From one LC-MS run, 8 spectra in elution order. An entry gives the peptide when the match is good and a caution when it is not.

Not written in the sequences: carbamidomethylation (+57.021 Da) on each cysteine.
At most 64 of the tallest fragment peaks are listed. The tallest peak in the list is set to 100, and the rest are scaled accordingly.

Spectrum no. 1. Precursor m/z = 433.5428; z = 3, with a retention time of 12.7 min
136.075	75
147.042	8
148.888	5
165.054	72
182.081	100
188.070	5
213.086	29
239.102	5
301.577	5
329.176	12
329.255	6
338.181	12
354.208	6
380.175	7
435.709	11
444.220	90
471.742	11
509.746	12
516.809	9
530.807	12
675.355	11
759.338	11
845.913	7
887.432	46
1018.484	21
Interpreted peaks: 182.081 = y1 +Y, 675.355 = b7, 338.181 = b7 2+, 887.432 = b9 +PD, 444.220 = b9 2+, 1018.484 = b10 +M, 509.746 = b10 2+, 329.176 = b7-H2O 2+, 435.709 = b9-NH3 2+, 213.086 = internal PD, 136.075 = imm(Y)
Peptide: KPPGHSAPDMVY
Confidence in the match: 90%
Modifications: none; Molecular formula: C58H87N15O17S

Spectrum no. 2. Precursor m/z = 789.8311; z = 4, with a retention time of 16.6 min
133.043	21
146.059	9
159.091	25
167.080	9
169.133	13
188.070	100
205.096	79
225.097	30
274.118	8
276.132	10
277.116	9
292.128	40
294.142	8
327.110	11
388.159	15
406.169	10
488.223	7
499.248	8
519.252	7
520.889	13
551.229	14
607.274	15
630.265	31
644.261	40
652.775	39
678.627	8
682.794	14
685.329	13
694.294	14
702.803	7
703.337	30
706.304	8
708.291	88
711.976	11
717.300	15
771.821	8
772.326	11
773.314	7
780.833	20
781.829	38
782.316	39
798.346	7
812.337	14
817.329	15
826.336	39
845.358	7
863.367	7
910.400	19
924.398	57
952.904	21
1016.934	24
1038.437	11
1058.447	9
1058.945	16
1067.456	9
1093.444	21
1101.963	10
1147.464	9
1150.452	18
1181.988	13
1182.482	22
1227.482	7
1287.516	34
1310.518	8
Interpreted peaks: 205.096 = y1 +W, 292.128 = y2 +S, 406.169 = y4 +GG, 519.252 = y5 +L, 703.337 = y7 +PS, 863.367 = y8 +C, 225.097 = b2 +SH, 1038.437 = b9, 702.803 = b12 2+ +QHT, 826.336 = b14 2+ +SC, 551.229 = b14 3+, 924.398 = b16 2+ +PV, 952.904 = b17 2+ +G, 1016.934 = b18 2+ +Q, 1067.456 = b19 2+ +T, 711.976 = b19 3+, 1147.464 = b20 2+ +C, 1227.482 = b21 2+ +C, 274.118 = y2-H2O, 388.159 = y4-H2O, 685.329 = y7-H2O, 845.358 = y8-H2O, 694.294 = b12-NH3 2+, 817.329 = b14-H2O 2+, 1058.447 = b19-H2O 2+, 1058.945 = b19-NH3 2+, 1310.518 = b23-H2O 2+, 499.248 = internal PSLGGS, 133.043 = imm(C(cam)), 159.091 = imm(W)
Peptide: SHPRDIGCDQHTSCPVGQTCCPSLGGSW
Confidence in the match: 99%
Modifications: only the fixed ones; Molecular formula: C127H194N42O45S4

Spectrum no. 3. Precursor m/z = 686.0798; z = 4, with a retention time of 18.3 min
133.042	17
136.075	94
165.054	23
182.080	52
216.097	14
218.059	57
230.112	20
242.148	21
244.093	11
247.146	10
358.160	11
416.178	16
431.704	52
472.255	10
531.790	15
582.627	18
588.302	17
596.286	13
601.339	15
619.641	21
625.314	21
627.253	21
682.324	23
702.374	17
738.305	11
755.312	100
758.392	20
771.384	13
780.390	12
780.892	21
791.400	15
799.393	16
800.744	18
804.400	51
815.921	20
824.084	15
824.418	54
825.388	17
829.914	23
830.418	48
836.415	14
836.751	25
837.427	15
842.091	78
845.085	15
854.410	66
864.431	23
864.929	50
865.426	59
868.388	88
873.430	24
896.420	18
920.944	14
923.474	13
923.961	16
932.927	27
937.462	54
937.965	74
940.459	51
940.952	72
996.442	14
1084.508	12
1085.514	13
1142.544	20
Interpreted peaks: 182.080 = y1 +Y, 627.253 = y4 +REC, 755.312 = y5 +Q, 868.388 = y6 +L, 996.442 = y7 +Q, 940.459 = y15 2+, 1084.508 = y17 2+ +KC, 804.400 = y19 3+ +SR, 842.091 = y20 3+ +I, 218.059 = b2 +GC, 702.374 = b6, 431.704 = b7 2+ +C, 780.390 = b13 2+, 829.914 = b14 2+ +V, 873.430 = b15 2+ +S, 582.627 = b15 3+, 937.462 = b16 2+ +Q, 625.314 = b16 3+, 800.744 = b20 3+, 771.384 = b13-H2O 2+, 864.431 = b15-H2O 2+, 864.929 = b15-NH3 2+, 216.097 = internal SQ, 242.148 = internal QL, 133.042 = imm(C(cam)), 136.075 = imm(Y), 780.892 = b13 2+ 13C, 865.426 = b15-NH3 2+ 13C, 937.965 = b16 2+ 13C
Peptide: GCISRKCPAIREMVSQLQRECY
Confidence in the match: 99%
Modifications: only the fixed ones; Molecular formula: C112H189N37O35S4

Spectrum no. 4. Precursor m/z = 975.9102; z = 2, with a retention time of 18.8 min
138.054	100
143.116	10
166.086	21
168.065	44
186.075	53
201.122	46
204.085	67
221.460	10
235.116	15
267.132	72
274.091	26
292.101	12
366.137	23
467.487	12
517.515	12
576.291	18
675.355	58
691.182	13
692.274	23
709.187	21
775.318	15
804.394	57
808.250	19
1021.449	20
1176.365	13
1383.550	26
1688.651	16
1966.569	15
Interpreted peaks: 166.086 = y1 +F, 267.132 = y2 +T, 235.116 = b2 +HP, 576.291 = b5 +NQV, 675.355 = b6 +V, 804.394 = b7 +E, 1021.449 = b9 +GC, 1383.550 = b12 +CSD, 692.274 = b12 2+
Peptide: HPNQVVEGCCSDMAVTF
Confidence in the match: 99%
Modifications: only the fixed ones; Molecular formula: C80H123N23O28S3

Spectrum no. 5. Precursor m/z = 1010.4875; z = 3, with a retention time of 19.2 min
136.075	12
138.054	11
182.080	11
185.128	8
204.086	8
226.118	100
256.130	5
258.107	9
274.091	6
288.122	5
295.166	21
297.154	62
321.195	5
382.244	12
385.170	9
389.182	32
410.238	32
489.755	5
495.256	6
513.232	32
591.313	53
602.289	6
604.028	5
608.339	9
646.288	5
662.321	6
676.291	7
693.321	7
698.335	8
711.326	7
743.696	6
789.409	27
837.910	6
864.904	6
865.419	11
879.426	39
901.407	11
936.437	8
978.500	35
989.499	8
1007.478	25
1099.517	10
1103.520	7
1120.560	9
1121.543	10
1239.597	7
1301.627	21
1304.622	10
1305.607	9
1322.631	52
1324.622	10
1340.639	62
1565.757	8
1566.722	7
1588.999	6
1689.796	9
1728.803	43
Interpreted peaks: 182.080 = y1 +Y, 295.166 = y2 +L, 591.313 = y5 +PQA, 789.409 = y7 +PT, 1301.627 = y12, 1689.796 = y15 +PQY, 879.426 = b9, 978.500 = b10 +V, 489.755 = b10 2+, 1239.597 = b13 +SSS, 1340.639 = b14 +T, 1565.757 = b16 +PQ, 1728.803 = b17 +Y, 864.904 = b17 2+, 1322.631 = b14-H2O, 662.321 = b14-NH3 2+, 185.128 = internal AI, 226.118 = internal PQ, 256.130 = internal PSA, 258.107 = internal EQ, 297.154 = internal PQA, 385.170 = internal PSAE, 389.182 = internal PQY, 410.238 = internal PQAI, 495.256 = internal PTPQA, 608.339 = internal PTPQAL, 136.075 = imm(Y)
Peptide: TSGSHPQAIVSSSTPQYPSAEQPTPQALY
Confidence in the match: 90%
Modifications: none; Molecular formula: C132H201N35O47

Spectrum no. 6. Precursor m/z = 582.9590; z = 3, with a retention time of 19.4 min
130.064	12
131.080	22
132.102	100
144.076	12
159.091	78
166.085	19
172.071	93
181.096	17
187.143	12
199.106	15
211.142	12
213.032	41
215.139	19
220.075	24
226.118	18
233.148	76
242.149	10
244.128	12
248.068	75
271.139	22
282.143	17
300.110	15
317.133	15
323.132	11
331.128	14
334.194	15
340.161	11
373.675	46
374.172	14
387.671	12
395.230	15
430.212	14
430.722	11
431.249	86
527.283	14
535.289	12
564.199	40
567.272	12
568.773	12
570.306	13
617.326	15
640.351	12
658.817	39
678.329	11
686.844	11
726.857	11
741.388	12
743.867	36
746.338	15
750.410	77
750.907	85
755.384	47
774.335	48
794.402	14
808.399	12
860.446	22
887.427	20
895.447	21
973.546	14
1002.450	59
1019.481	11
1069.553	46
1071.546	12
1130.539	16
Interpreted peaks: 132.102 = y1 +L, 233.148 = y2 +T, 334.194 = y3 +T, 431.249 = y4 +P, 617.326 = y5 +W, 860.446 = y7 +DK, 430.722 = y7 2+, 973.546 = y8 +L, 750.410 = y12 2+, 248.068 = b2 +SC, 564.199 = b4 +CR, 331.128 = b5 2+ +P, 774.335 = b6 +L, 387.671 = b6 2+, 887.427 = b7 +L, 1002.450 = b8 +D, 1130.539 = b9 +K, 658.817 = b10 2+ +W, 808.399 = b13 2+ +PTT, 215.139 = y2-H2O, 741.388 = y12-H2O 2+, 220.075 = a2, 746.338 = a6, 181.096 = internal PT-H2O, 199.106 = internal PT, 211.142 = internal PL, 244.128 = internal DK, 159.091 = imm(W), 750.907 = y12 2+ 13C
Peptide: SCCRPLLDKWPTTL
Confidence in the match: 99%
Modifications: only the fixed ones; Molecular formula: C76H123N21O22S2

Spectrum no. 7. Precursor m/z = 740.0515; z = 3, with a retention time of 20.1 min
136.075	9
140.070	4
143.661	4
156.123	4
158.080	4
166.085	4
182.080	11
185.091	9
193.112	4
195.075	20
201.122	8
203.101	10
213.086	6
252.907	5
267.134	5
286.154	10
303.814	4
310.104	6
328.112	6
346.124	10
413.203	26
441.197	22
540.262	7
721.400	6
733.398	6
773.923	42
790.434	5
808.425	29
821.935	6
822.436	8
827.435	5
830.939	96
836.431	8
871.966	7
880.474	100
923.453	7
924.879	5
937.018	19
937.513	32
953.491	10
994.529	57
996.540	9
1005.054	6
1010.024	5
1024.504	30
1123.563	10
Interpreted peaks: 182.080 = y1 +Y, 721.400 = y6, 808.425 = y7 +S, 923.453 = y8 +D, 1024.504 = y9 +T, 1123.563 = y10 +V, 773.923 = y14 2+, 830.939 = y15 2+ +N, 880.474 = y16 2+ +V, 937.018 = y17 2+ +L, 994.529 = y18 2+ +D, 346.124 = b3 +ETD, 821.935 = y15-H2O 2+, 822.436 = y15-NH3 2+, 871.966 = y16-NH3 2+, 213.086 = b2-H2O, 328.112 = b3-H2O, 441.197 = b4-H2O, 540.262 = b5-H2O, 953.491 = b18-H2O 2+, 1010.024 = b19-H2O 2+, 203.101 = a2, 201.122 = internal VT, 136.075 = imm(Y), 937.513 = y17 2+ 13C
Peptide: ETDLVNPRGIVTDSVRGNLY
Confidence in the match: 99%
Modifications: none; Molecular formula: C95H156N28O33

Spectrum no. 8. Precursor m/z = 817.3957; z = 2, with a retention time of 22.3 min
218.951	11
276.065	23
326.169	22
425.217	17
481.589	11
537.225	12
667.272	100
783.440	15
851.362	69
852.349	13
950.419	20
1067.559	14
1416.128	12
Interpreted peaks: 667.272 = y5, 851.362 = y7 +PS, 950.419 = y8 +V, 783.440 = b8, 425.217 = b4-H2O, 276.065 = internal DC, 326.169 = internal PID
Peptide: LQNSLGAVPSPIDCY
Confidence in the match: 60%

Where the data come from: Proteolytic enzyme: chymotrypsin. Fragmentation: HCD; instrument: Q Exactive.